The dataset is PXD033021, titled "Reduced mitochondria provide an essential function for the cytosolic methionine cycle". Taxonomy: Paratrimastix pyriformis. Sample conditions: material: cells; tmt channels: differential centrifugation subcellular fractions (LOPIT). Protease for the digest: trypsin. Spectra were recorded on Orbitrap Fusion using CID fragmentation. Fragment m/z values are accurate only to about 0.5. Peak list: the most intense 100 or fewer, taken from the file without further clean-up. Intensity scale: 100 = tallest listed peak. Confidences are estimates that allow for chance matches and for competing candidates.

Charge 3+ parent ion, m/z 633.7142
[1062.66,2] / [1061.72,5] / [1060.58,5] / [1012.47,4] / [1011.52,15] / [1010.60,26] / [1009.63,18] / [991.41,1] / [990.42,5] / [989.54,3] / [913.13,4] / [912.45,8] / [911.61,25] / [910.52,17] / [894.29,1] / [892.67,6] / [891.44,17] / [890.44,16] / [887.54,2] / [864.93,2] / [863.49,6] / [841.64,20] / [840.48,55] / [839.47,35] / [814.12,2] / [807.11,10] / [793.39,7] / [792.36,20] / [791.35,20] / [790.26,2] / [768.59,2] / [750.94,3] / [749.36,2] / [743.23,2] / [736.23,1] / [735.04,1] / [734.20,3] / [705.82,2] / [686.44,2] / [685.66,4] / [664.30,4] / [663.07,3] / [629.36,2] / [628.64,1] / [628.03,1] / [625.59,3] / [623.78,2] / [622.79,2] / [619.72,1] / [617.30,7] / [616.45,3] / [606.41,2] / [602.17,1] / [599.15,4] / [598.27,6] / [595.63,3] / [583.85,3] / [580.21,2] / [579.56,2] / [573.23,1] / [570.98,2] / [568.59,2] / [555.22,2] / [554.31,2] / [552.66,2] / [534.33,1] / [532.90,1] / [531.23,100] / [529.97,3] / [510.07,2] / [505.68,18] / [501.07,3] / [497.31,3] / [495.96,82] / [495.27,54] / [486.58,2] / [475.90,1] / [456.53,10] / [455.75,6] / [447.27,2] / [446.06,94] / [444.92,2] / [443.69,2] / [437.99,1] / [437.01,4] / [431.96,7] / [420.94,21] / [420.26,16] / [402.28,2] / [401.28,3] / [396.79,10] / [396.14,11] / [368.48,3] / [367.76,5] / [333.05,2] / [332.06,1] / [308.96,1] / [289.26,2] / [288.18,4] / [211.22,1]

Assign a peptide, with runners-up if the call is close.
1. (+229.16)-TAFGGAGVVAPLVELLR | 99%

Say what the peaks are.
288.18 y(2), 396.14 b(7)^2, 401.28 y(3), 420.26 y(7)^2, 446.06 b(8)^2, 455.75 y(8)^2, 495.27 b(9)^2, 505.68 y(9)^2, 531.23 b(10)^2 or b(3)-H2O, 629.36 y(5), 791.35 b(7), 839.47 y(7), 890.44 b(8), 910.52 y(8), 989.54 b(9), 1009.63 y(9), 1060.58 b(10)

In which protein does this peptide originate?
Uncharacterized protein (PAPYR_9225, A0ABQ8UDK3), residues 414 to 430.